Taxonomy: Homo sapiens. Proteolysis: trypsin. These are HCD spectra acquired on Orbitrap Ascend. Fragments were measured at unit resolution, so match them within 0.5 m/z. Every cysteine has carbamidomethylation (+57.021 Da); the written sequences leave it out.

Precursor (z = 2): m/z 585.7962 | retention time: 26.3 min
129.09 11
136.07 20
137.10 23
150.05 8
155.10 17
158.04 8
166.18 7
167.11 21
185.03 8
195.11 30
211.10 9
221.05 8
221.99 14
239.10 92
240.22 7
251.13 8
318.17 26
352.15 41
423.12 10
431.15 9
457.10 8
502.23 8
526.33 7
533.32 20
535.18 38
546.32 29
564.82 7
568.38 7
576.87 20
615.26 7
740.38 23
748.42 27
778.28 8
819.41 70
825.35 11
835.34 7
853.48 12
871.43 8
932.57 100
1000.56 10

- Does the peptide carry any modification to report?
  Yes. Modification list: a heavy SILAC label on K10.

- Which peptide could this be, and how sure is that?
  THLASDDLYK[+8.0142], 99%

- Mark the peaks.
  imm(Y)	136.07
y1-H2O	137.10
y1	155.10
a2	211.10
b2-H2O	221.05
b2	239.10
y2	318.17
b3	352.15
b4	423.12
y3	431.15
y9-H2O(2+)	526.33
y9(2+)	535.18
y4	546.32
p-H2O(2+)	576.87
b7	740.38
y6	748.42
y7	819.41
a8	825.35
b8-H2O	835.34
b8	853.48
y8	932.57

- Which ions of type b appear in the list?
  b2, b3, b4, b7 and b8.

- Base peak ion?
  The ion y8 accounts for m/z 932.57: the last 8 residues (LASDDLYK), charge 1+.

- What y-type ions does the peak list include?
  y1, y2, y3, y4, y6, y7, y8 and y9.

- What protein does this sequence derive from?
  Ribosome production factor 2 homolog (RPF2, Q9H7B2), residues 228 to 237.